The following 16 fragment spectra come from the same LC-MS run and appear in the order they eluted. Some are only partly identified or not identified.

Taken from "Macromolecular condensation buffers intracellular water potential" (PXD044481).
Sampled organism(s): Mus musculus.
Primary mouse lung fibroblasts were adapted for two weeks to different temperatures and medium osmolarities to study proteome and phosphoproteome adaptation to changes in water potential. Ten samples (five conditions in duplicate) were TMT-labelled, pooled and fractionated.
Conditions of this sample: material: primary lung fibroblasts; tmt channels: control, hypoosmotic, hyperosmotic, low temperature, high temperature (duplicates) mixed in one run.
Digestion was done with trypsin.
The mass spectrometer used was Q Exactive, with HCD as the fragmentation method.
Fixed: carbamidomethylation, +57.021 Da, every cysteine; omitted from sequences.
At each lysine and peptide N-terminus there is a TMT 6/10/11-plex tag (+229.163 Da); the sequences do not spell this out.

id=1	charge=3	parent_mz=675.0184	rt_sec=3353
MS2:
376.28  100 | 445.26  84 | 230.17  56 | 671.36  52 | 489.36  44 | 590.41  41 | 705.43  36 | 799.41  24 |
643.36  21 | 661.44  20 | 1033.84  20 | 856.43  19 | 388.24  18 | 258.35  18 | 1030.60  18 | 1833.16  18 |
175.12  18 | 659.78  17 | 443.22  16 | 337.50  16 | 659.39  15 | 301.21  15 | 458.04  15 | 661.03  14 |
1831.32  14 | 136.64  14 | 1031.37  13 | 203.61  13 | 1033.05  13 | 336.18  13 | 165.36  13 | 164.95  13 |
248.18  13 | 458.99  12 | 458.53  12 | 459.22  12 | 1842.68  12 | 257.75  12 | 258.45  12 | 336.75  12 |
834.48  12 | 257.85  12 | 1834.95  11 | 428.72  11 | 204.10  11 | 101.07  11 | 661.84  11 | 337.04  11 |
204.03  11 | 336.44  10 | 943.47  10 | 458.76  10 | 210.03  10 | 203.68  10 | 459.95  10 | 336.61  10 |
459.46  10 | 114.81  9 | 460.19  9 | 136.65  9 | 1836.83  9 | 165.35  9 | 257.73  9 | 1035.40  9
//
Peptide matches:
1. ASGPEQGSSGTEDTLK as its M+1 isotope (0.99)
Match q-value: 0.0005; Protein: TRIO and F-actin-binding protein (Triobp, Q99KW3)
Identified fragments:
101.07: Imm-Q
230.17: intact tag
301.21: b1
376.28: y1
388.24: b2
445.26: b3
489.36: y2
590.41: y3
643.36: a5
671.36: b5
705.43: y4
799.41: b6
834.48: y5
856.43: b7
943.47: b8

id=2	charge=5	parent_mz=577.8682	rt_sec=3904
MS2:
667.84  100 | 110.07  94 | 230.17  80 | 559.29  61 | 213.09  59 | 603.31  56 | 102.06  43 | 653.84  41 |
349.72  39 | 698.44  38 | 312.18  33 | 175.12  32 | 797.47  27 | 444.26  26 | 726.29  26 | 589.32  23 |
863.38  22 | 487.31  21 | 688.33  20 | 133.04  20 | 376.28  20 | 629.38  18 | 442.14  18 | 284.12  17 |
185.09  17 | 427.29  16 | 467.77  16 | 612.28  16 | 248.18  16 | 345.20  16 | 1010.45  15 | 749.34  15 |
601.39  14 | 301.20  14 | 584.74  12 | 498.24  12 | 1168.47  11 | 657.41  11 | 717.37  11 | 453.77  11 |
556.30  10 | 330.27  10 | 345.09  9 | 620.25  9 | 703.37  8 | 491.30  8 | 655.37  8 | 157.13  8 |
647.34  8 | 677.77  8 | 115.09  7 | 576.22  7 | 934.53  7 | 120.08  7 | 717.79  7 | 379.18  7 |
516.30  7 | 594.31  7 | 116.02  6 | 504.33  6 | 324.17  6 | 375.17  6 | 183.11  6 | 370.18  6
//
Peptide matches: no confident match

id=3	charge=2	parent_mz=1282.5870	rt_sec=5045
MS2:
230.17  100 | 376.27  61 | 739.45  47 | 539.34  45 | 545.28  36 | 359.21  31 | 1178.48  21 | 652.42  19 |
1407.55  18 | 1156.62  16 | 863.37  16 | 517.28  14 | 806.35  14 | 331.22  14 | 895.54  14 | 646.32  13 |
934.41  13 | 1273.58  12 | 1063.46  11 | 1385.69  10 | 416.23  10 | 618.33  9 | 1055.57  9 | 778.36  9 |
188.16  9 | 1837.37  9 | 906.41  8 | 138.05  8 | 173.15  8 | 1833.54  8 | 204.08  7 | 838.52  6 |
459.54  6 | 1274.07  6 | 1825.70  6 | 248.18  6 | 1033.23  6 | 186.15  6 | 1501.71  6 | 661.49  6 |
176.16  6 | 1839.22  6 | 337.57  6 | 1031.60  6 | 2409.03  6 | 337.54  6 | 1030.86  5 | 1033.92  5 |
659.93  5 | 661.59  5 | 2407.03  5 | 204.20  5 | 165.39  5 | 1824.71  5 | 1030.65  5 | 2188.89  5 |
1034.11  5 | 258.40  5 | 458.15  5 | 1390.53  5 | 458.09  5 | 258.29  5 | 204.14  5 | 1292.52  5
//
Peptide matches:
1. EGETCGAEDNDTCGVSLYK as its M+1 isotope (0.99)
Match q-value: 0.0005; Protein: Fibulin-2 (Fbln2, P37889)
Identified fragments:
230.17: intact tag
331.22: a1
359.21: b1
376.27: y1
416.23: b2
517.28: a3
539.34: y2
545.28: b3
618.33: a4
646.32: b4
652.42: y3
739.45: y4
778.36: a5
806.35: b5
838.52: y5
863.37: b6
895.54: y6
906.41: a7
934.41: b7
1055.57: y7
1063.46: b8
1156.62: y8
1178.48: b9
1273.58: precursor-17(2+)
1292.52: b10
1385.69: y10
1390.53: b11-17
1407.55: b11
1824.71: b15
1825.70: b15 13C

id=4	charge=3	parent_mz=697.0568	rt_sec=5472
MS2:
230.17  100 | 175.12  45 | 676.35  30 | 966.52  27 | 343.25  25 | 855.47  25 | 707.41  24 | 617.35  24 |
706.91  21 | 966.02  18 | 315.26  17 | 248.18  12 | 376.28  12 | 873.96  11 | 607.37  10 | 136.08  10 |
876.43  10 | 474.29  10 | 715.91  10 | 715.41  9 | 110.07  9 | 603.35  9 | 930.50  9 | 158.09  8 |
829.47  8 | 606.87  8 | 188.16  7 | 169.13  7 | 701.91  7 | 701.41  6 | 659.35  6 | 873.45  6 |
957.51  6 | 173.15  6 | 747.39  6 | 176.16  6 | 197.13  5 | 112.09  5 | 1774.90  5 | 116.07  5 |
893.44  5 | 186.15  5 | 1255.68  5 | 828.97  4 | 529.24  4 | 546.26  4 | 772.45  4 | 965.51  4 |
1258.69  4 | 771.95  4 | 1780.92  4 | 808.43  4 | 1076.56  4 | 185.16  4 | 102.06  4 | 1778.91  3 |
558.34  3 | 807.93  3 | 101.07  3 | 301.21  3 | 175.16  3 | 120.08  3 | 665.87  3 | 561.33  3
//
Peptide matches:
1. LMSDAEKPVLNQER as its M+1 isotope (0.99)
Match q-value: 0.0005; Protein: Nesprin-2 (Syne2, Q6ZWQ0)
Identified fragments:
101.07: Imm-Q
102.06: Imm-E
112.09: Imm-R-17
158.09: y1-17
169.13: PV-28 internal
175.12: y1
197.13: PV internal
230.17: intact tag
315.26: a1
343.25: b1
474.29: b2
529.24: y4-17
546.26: y4
558.34: AEK internal
561.33: b3
606.87: y8(2+)
607.37: y8(2+) 13C
617.35: b7(2+)
659.35: y5
665.87: b8(2+)
676.35: b4
706.91: y10(2+)
707.41: y10(2+) 13C
715.41: b9(2+)
715.91: b9(2+) 13C
747.39: b5
771.95: b10(2+)
772.45: b10(2+) 13C
807.93: y12(2+)
808.43: y12(2+) 13C
828.97: b11(2+)
829.47: b11(2+) 13C
855.47: y7
873.45: y13(2+)
873.96: y13(2+) 13C
876.43: b6

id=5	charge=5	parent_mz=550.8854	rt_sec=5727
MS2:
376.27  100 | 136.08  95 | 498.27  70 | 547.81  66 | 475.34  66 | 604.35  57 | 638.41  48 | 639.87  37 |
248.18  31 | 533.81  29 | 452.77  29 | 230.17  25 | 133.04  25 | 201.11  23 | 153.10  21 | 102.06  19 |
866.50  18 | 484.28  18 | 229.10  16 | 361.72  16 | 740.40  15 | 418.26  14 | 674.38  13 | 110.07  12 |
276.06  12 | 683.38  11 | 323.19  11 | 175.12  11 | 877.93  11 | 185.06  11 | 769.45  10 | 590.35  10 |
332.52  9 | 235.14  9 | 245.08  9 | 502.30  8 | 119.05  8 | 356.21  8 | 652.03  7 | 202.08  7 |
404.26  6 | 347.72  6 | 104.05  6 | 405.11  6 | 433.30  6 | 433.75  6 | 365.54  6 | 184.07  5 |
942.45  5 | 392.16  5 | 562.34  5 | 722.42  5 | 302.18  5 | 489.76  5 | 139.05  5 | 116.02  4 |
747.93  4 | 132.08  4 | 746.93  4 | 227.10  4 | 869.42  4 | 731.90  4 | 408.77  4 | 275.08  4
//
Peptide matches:
1. RQAHLCVLASNCDEPMYVK as its M+1 isotope (0.99)
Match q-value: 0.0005; Protein: Small ribosomal subunit protein eS12 (Rps12, P63323)
Identified fragments:
102.06: Imm-E
104.05: Imm-M
110.07: Imm-H
133.04: Imm-C(cam)
136.08: Imm-Y
184.07: SN-18 internal
201.11: PM-28 internal
202.08: SN internal
227.10: EP internal
229.10: PM internal
230.17: intact tag
245.08: DE internal
275.08: NC internal
276.06: CD internal
332.52: b6(3+)
361.72: b4(2+)
365.54: b7(3+)
376.27: y1
392.16: PMY internal
405.11: CDE internal
418.26: b5(2+)
433.75: y5(2+)
475.34: y2
489.76: b6-17(2+)
498.27: b6(2+)
547.81: b7(2+)
604.35: b8(2+)
638.41: y3
639.87: b9(2+)
674.38: b10-18(2+)
683.38: b10(2+)
722.42: b4
731.90: b11-17(2+)
740.40: b11(2+)
769.45: y4
866.50: y5
869.42: b13-17(2+)
877.93: b13(2+)
942.45: b14(2+)

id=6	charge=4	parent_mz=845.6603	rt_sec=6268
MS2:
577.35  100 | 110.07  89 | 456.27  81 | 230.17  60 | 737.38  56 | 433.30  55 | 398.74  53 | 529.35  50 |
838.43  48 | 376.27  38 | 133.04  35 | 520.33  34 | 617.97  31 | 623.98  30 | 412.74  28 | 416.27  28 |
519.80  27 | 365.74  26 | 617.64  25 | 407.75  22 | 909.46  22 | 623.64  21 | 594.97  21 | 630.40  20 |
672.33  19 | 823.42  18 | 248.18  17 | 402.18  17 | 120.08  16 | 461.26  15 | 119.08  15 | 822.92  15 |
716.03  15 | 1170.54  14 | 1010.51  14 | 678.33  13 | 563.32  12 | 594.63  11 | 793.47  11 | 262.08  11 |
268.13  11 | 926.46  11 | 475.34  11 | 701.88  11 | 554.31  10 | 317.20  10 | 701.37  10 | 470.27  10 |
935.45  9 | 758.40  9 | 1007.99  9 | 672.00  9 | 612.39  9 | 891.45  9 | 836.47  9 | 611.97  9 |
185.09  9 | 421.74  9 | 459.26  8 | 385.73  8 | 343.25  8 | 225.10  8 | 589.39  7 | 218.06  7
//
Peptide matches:
1. SVLTM[Oxidation]EPVSFENEHSYLCTATCGSGK as its M+1 isotope (0.90)
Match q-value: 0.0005
Identified fragments:
110.07: Imm-H
120.08: Imm-F
133.04: Imm-C(cam)
218.06: CG internal
225.10: HS internal
230.17: intact tag
262.08: CT internal
317.20: b1
376.27: y1
416.27: b2
433.30: y2
529.35: b3
577.35: y4
612.39: b4-18
630.40: b4
737.38: y5
838.43: y6
891.45: y7-18
909.46: y7
1010.51: y8
1170.54: y9

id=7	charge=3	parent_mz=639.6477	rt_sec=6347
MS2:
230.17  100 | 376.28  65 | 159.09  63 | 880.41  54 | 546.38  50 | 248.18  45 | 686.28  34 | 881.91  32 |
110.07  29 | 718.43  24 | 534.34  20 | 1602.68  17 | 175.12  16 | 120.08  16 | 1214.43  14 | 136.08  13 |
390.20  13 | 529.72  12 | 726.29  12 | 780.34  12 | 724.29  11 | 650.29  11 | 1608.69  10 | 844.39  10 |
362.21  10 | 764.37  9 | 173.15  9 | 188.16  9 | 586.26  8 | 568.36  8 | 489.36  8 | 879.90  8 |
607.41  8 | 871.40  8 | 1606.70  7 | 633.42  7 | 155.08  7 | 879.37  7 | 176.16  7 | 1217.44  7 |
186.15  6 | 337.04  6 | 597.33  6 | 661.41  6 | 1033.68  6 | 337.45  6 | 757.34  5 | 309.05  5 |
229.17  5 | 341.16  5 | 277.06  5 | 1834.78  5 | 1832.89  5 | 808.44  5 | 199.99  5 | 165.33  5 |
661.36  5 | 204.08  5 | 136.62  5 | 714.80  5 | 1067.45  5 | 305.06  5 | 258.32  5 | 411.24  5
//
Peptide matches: unidentified

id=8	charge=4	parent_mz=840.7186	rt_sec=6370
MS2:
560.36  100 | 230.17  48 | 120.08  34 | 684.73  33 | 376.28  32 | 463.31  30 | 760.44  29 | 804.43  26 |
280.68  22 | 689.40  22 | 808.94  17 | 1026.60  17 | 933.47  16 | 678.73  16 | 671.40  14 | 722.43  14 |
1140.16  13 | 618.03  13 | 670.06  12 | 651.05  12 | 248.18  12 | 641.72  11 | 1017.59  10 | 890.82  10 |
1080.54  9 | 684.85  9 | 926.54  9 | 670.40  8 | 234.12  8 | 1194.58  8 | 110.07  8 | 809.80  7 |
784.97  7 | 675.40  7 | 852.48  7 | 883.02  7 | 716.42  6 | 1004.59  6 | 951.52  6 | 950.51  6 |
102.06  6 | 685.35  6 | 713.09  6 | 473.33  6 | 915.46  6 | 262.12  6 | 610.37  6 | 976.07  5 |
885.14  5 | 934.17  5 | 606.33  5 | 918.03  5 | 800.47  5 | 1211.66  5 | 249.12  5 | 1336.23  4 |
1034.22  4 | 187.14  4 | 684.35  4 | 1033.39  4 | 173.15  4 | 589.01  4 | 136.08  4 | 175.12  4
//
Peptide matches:
1. VTRPNTSPEKPVSVTINFEDEPSK as its M+1 isotope (0.99)
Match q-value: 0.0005; Protein: Sodium bicarbonate cotransporter 3 (Slc4a7, Q8BTY2)
Identified fragments:
102.06: Imm-E
120.08: Imm-F
230.17: intact tag
234.12: NF-28 internal
262.12: NF internal
280.68: y3(2+)
376.28: y1
463.31: y2
560.36: y3
589.01: b12(3+)
606.33: b9(2+)
618.03: b13(3+)
651.05: b14(3+)
671.40: y4-18
684.73: b15(3+)
689.40: y4
722.43: b16(3+)
760.44: b17(3+)
784.97: b10(2+)
804.43: y5
852.48: b19(3+)
883.02: b12(2+)
890.82: b20(3+)
915.46: y6-18
918.03: b13-17(2+)
926.54: b13(2+)
933.47: y6
976.07: b14(2+)
1017.59: b15-18(2+)
1026.60: b15(2+)
1080.54: y7
1140.16: b17(2+)
1194.58: y8
1211.66: b9

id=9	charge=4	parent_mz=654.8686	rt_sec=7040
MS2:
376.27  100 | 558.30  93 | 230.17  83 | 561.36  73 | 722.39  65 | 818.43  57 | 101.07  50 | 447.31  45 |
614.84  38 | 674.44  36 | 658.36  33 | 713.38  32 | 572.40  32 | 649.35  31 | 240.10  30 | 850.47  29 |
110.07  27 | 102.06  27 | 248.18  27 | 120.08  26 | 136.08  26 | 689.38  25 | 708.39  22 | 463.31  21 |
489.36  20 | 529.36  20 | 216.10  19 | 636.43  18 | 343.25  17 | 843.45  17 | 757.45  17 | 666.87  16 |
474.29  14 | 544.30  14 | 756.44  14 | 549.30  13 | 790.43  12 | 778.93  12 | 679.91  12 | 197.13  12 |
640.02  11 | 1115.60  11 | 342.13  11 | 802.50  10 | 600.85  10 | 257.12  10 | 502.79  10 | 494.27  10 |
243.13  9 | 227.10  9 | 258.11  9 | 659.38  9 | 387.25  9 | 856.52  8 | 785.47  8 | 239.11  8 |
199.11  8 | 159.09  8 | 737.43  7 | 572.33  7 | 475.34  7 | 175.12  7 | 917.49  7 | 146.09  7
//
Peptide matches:
1. LRENSASQISQLEQQLNAK as its M+1 isotope (0.99)
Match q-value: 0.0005; Protein: Homeobox protein cut-like 1 (Cux1, P53564)
Identified fragments:
101.07: Imm-Q
102.06: Imm-E
216.10: SQ internal
230.17: intact tag
240.10: EQ-18 internal
243.13: LE internal
257.12: QQ internal
258.11: EQ internal
343.25: b1
376.27: y1
447.31: y2
494.27: b7(2+)
549.30: b8-18(2+)
558.30: b8(2+)
561.36: y3
614.84: b9(2+)
649.35: b10-18(2+)
658.36: b10(2+)
674.44: y4
713.38: b11-18(2+)
722.39: b11(2+)
778.93: b12(2+)
785.47: y5-17
802.50: y5
843.45: b13(2+)
1115.60: b8

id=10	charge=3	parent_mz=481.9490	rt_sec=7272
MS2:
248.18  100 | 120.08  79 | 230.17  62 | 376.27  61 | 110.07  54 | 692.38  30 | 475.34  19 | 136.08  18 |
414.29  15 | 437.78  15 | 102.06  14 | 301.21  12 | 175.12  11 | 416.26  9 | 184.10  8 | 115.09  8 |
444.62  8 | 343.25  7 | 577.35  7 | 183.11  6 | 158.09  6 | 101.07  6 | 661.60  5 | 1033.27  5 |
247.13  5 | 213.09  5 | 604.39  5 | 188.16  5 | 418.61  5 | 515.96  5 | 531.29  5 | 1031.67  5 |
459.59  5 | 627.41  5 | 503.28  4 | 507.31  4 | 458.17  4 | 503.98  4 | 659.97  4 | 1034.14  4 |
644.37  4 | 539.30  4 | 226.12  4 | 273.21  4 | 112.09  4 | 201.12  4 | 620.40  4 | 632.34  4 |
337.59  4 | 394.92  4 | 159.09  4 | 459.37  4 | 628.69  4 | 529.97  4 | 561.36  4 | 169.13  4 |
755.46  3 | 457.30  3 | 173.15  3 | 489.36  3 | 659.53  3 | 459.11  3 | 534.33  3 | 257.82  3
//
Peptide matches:
1. ALYDFEVK as its M+1 isotope (0.99)
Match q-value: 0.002; Protein: E3 ubiquitin-protein ligase SH3RF1 (Sh3rf1, Q69ZI1)
Identified fragments:
102.06: Imm-E
120.08: Imm-F
136.08: Imm-Y
230.17: intact tag
273.21: a1
301.21: b1
376.27: y1
414.29: b2
475.34: y2
577.35: b3
604.39: y3
692.38: b4

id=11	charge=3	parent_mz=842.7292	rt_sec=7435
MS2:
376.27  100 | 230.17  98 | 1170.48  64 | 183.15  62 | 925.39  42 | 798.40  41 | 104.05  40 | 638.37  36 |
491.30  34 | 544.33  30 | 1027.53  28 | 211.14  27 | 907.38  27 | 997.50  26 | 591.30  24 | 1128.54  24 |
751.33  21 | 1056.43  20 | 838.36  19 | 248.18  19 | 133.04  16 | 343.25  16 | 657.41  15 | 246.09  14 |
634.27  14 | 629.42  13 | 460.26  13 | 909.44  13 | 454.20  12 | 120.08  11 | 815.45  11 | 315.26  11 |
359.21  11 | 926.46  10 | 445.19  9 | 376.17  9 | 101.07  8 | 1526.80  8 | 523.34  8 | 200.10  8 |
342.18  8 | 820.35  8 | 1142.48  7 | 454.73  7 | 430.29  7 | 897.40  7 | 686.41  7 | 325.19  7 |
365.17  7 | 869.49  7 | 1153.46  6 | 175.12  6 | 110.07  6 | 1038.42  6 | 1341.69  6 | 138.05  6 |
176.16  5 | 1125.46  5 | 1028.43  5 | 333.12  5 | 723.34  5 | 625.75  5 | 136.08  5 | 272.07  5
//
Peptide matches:
1. ETMCSSMNPIM[Oxidation]AQCFDK as its M+2 isotope (0.60)
2. ETMCSSMNP[Oxidation]IMAQCFDK as its M+2 isotope (0.30)
Too few site-determining ions to place the modification firmly.
Protein: Unconventional myosin-Ic (Myo1c, Q9WTI7)
Identified fragments for the leading candidate:
101.07: Imm-Q
104.05: Imm-M
120.08: Imm-F
133.04: Imm-C(cam)
183.15: PI-28 internal
200.10: AQ internal
211.14: PI internal
230.17: intact tag
246.09: MN internal
325.19: NPI internal
333.12: SMN internal
359.21: b1
376.27: y1
454.73: y5-18(2+)
460.26: b2
491.30: y2
591.30: b3
638.37: y3
723.34: a4
751.33: b4
798.40: y4
820.35: b5-18
838.36: b5
897.40: a6
907.38: b6-18
909.44: y5-17
925.39: b6
926.46: y5
997.50: y6
1028.43: a7
1038.42: b7-18
1056.43: b7
1142.48: a8
1153.46: b8-17
1170.48: b8

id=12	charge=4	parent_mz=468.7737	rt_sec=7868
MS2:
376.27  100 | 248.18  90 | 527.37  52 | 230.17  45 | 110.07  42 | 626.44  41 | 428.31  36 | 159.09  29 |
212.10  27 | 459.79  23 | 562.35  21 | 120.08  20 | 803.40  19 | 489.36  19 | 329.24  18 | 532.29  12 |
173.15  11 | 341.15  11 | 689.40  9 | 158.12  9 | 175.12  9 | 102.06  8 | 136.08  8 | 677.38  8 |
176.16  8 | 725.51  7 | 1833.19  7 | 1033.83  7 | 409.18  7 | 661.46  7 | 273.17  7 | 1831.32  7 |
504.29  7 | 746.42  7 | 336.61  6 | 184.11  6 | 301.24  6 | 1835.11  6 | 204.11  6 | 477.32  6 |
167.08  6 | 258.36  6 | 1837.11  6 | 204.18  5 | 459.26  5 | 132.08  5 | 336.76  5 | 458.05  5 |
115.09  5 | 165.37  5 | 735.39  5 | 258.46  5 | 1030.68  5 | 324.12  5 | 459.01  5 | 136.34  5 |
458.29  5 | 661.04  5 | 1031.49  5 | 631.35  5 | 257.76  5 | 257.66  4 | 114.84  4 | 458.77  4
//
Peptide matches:
1. VVVVVPNEEDWK as its M+1 isotope (0.99)
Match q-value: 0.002; Protein: Heterogeneous nuclear ribonucleoprotein U-like protein 2 (Hnrnpul2, Q00PI9)
Identified fragments:
102.06: Imm-E
159.09: Imm-W
230.17: intact tag
273.17: y2-17(2+)
301.24: a1
329.24: b1
341.15: PNE internal
376.27: y1
428.31: b2
527.37: b3
562.35: y2
626.44: b4
677.38: y3
725.51: b5

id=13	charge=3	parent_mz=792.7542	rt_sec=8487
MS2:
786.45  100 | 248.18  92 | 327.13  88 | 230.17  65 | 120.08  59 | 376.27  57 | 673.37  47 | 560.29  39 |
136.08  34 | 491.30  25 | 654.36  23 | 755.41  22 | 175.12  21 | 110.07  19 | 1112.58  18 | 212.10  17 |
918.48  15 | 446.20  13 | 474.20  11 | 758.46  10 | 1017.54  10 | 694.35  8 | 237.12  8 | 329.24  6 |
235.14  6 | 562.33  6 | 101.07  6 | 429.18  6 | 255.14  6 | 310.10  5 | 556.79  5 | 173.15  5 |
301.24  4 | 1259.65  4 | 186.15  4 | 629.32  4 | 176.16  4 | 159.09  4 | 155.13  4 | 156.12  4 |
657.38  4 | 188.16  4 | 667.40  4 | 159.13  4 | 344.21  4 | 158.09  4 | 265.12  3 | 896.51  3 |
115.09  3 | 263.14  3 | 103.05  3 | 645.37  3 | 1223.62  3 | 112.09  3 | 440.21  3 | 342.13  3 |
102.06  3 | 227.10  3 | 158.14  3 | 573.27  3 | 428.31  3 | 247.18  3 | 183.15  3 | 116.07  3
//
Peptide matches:
1. NTDLLPNDFVVYTYDK as its M+1 isotope (0.99)
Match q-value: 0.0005; Protein: Disintegrin and metalloproteinase domain-containing protein 9 (Adam9, Q61072)
Identified fragments:
120.08: Imm-F
136.08: Imm-Y
212.10: PN internal
230.17: intact tag
235.14: VY-28 internal
237.12: YT-28 internal
263.14: VY internal
265.12: YT internal
327.13: PND internal
344.21: b1
376.27: y1
440.21: LPND internal
474.20: PNDF internal
491.30: y2
560.29: b3
573.27: PNDFV internal
645.37: a4
654.36: y3
673.37: b4
755.41: y4
758.46: a5
786.45: b5
918.48: y5
1017.54: y6
1112.58: b8
1259.65: b9

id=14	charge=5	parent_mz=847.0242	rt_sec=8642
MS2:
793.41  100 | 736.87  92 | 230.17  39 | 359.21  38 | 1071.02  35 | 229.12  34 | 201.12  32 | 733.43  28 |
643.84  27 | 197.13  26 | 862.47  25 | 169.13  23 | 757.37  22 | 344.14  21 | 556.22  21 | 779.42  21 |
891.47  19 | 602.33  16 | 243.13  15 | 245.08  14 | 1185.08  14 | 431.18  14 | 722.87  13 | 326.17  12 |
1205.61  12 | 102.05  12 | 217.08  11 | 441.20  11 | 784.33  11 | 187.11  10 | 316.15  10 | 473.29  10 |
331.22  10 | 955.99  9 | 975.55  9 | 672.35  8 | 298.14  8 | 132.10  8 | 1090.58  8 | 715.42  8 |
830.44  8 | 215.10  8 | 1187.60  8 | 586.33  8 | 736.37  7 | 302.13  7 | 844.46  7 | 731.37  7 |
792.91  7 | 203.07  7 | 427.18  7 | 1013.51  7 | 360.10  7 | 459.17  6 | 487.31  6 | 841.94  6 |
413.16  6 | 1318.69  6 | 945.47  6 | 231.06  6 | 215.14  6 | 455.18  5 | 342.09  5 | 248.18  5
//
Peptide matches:
1. EPWDGKDGELPVEDDIDLSDVELDDLEKDEL as its M+1 isotope (0.99)
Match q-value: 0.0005; Protein: Protein disulfide-isomerase A6 (Pdia6, Q922R8)
Identified fragments:
102.05: Imm-E
132.10: y1
169.13: PV-28 internal
187.11: DV-28 internal
197.13: PV internal
201.12: LS internal
203.07: SD internal
215.10: DV internal
217.08: ED-28 internal
229.12: VE internal
230.17: intact tag
231.06: DD internal
243.13: y2-18
245.08: ED internal
298.14: DLS-18 internal
302.13: SDV internal
316.15: DLS internal
326.17: PVE internal
331.22: a1
342.09: EDD-18 internal
344.14: VED internal
359.21: b1
360.10: EDD internal
431.18: DLSD internal
441.20: PVED internal
459.17: VEDD internal
473.29: KD internal
487.31: EK internal
556.22: PVEDD internal
586.33: b6(2+)
602.33: EKD internal
643.84: b7(2+)
672.35: b8(2+)
715.42: y4-18
731.37: EKDE internal
733.43: y4
736.87: b9(2+)
757.37: b4
793.41: b10(2+)
841.94: b11(2+)
844.46: y5-18
862.47: y5
891.47: b12(2+)
955.99: b13(2+)
975.55: y6
1013.51: b14(2+)
1071.02: b15(2+)
1090.58: y7
1185.08: b17(2+)
1187.60: y8-18
1205.61: y8
1318.69: y9

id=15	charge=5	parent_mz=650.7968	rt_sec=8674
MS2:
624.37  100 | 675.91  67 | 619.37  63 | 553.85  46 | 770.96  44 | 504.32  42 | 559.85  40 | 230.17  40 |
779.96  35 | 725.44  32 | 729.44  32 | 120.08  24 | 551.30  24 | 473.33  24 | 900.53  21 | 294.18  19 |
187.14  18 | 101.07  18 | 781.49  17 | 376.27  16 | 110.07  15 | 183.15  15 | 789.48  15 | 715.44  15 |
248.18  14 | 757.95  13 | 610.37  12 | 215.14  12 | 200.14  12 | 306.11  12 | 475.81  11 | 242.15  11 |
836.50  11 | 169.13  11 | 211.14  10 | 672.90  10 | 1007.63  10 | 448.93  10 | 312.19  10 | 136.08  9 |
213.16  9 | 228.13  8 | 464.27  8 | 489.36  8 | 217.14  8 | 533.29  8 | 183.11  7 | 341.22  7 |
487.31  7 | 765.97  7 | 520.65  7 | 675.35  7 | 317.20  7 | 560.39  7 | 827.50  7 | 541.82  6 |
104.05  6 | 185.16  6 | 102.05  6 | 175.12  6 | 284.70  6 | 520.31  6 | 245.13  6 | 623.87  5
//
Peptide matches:
1. SFSPLKEPLTIQVLMVGHALRPK as its M+1 isotope (0.99)
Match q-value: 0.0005; Protein: A disintegrin and metalloproteinase with thrombospondin motifs 1 (Adamts1, P97857)
Identified fragments:
101.07: Imm-Q
102.05: Imm-E
104.05: Imm-M
110.07: Imm-H
120.08: Imm-F
183.15: PL-28 internal
185.16: VL-28 internal
187.14: LT-28 internal
200.14: QV-28 internal
211.14: PL internal
213.16: VL internal
215.14: LT internal
217.14: LM-28 internal
228.13: QV internal
230.17: intact tag
242.15: IQ internal
245.13: LM internal
294.18: PLT-18 internal
312.19: PLT internal
317.20: b1
341.22: IQV internal
376.27: y1
464.27: b2
473.33: y2
475.81: y6(2+)
487.31: KE internal
504.32: y7(2+)
533.29: b3-18
551.30: b3
553.85: y8(2+)
559.85: b6(2+)
619.37: y9(2+)
624.37: b7(2+)
672.90: b8(2+)
675.91: y10(2+)
725.44: y11(2+)
729.44: b9(2+)
770.96: b10-18(2+)
779.96: b10(2+)
789.48: y12(2+)
827.50: b11-18(2+)
836.50: b11(2+)
900.53: b12(2+)
1007.63: y7

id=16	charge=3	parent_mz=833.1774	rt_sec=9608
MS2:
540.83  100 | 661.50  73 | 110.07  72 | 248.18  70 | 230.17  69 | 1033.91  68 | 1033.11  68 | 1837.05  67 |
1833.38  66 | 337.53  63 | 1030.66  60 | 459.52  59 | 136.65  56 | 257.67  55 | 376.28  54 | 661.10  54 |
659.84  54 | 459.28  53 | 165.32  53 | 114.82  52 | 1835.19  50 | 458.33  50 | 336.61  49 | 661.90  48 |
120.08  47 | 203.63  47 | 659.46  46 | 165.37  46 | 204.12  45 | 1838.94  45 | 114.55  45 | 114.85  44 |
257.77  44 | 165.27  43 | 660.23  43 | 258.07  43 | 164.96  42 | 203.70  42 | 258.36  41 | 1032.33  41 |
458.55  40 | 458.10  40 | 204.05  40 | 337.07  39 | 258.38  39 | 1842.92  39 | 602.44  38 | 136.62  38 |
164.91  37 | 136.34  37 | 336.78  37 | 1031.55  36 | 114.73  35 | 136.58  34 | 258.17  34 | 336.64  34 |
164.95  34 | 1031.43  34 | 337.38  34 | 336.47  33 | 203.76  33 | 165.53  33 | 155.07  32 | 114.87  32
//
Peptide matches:
1. KDGALHMIGSLAEILLK as its M+1 isotope (0.25)
Identified fragments:
110.07: Imm-H
230.17: intact tag
376.28: y1
540.83: b6(2+)
602.44: y3